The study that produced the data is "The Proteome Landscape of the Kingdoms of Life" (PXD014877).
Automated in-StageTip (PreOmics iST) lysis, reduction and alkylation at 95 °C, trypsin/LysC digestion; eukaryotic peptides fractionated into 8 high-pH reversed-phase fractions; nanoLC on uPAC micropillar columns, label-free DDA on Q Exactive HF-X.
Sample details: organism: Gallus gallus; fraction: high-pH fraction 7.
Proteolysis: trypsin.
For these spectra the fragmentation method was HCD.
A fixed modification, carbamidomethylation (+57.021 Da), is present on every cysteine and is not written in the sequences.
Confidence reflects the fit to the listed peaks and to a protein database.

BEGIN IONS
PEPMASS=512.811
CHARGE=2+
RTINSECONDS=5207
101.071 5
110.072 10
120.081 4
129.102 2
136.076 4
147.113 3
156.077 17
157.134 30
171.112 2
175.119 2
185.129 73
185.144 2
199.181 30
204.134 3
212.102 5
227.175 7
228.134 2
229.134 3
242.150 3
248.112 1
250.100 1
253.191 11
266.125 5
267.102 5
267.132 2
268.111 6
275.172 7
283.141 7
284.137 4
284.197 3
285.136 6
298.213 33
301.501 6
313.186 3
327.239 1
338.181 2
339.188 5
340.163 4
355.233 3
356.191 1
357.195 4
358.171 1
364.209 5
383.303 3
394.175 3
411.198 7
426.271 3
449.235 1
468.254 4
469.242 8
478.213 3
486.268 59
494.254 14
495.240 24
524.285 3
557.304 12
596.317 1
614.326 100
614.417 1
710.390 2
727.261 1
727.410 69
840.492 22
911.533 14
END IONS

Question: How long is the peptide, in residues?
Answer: Peptide length = 11 residues.

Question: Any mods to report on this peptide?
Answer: None to report.

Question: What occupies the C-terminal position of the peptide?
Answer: K, lysine.

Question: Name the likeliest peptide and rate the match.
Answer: IAIIGAPNAGK
Confidence in the match: high, 99%
Lower-ranked matches: none

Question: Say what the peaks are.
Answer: y1-H2O 129.102, y1 147.113, a2 157.134, internal-IG 171.112, b2 185.129, internal-II-CO 199.181, y2 204.134, internal-PN 212.102, internal-II 227.175, internal-IGA 242.150, y3 275.172, internal-APN 283.141, internal-IIG 284.197, b3 298.213, internal-GAPN 340.163, internal-AIIG 355.233, y8^2 364.209, y5-NH3 469.242, y5 486.268, y6 557.304, y7 614.326, y8-NH3 710.390, y8 727.410, y9 840.492, y10 911.533